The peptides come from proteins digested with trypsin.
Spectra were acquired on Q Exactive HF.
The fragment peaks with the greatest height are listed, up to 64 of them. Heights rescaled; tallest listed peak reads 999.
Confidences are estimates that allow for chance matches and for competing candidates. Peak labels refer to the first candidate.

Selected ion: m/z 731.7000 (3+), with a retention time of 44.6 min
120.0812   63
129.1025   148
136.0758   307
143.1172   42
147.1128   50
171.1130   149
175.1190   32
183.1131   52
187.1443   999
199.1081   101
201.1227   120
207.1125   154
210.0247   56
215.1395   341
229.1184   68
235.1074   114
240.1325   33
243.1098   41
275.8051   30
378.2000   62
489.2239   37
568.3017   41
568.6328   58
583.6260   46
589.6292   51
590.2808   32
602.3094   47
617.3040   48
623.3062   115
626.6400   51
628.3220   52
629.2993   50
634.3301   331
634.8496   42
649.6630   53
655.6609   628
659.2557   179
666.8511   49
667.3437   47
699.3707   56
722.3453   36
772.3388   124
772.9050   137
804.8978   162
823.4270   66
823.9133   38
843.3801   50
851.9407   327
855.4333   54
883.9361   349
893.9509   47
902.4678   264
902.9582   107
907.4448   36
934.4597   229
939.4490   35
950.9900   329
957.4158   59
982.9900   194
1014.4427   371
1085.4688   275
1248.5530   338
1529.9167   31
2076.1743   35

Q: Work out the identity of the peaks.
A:
  175.1190 y1 +R
  489.2239 y4 +PC(cam)G
  602.3094 y5 +I
  666.8511 y11 2+
  804.8978 y13 2+ +FE
  855.4333 y14 2+ +T
  883.9361 y15 2+ +G
  934.4597 y16 2+ +T
  623.3062 y16 3+
  982.9900 y17 2+ +P
  655.6609 y17 3+
  229.1184 b2 +LD
  634.8496 y11-CH4SO 2+
  772.9050 y13-CH4SO 2+
  823.4270 y14-CH4SO 2+
  851.9407 y15-CH4SO 2+
  902.4678 y16-CH4SO 2+
  950.9900 y17-CH4SO 2+
  843.3801 b8-H2O
  1248.5530 b11-NH3
  201.1227 a2
  120.0812 imm. F

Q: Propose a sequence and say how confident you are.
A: LDPTGTFEKEM(ox)IGRIPC(cam)GR
Probability: 99%